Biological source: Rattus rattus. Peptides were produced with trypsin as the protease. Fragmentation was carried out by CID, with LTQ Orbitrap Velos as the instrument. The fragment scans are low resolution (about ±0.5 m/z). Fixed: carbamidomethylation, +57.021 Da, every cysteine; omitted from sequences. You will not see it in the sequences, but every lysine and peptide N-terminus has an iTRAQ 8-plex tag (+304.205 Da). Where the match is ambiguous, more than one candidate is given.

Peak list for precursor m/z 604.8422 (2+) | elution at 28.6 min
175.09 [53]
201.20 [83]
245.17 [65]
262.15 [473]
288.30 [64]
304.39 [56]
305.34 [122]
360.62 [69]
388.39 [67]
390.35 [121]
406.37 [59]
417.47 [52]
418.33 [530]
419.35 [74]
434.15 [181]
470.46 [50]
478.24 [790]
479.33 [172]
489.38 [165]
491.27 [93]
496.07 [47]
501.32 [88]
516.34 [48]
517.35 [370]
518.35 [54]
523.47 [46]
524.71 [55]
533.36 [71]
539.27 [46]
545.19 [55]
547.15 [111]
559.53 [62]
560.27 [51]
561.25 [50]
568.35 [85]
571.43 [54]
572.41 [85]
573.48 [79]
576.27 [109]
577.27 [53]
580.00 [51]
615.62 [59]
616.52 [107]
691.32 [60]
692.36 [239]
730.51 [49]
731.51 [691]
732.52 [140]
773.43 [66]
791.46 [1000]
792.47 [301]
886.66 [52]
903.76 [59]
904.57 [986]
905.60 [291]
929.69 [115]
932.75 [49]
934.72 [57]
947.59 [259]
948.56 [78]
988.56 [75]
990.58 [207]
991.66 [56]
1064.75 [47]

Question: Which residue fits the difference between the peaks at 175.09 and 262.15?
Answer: The separation is 87.06, consistent with serine (S) at residue mass 87.03.

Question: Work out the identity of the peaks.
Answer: 175.09 y(1) | 245.17 y(2)-NH3 | 262.15 y(2) | 390.35 a(1) | 418.33 b(1) | 419.35 b(1) isotope | 478.24 y(4) | 479.33 y(4) isotope | 489.38 a(2) | 517.35 b(2) | 518.35 b(2) isotope | 576.27 y(5)-NH3 | 577.27 y(5)-NH3 isotope | 616.52 b(3) | 692.36 y(6) | 731.51 b(4) | 732.52 b(4) isotope | 773.43 y(7)-H2O | 791.46 y(7) | 792.47 y(7) isotope | 929.69 b(6)-H2O | 947.59 b(6) | 948.56 b(6) isotope

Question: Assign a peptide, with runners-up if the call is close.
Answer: {"IVVDSESR": 0.98}

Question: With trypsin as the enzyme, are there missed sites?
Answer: No missed sites.

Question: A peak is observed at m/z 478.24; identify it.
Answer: The m/z 478.24 peak is y(4), meaning the last 4 residues (SESR), charge 1+.

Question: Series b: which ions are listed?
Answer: b1, b2, b3, b4 and b6.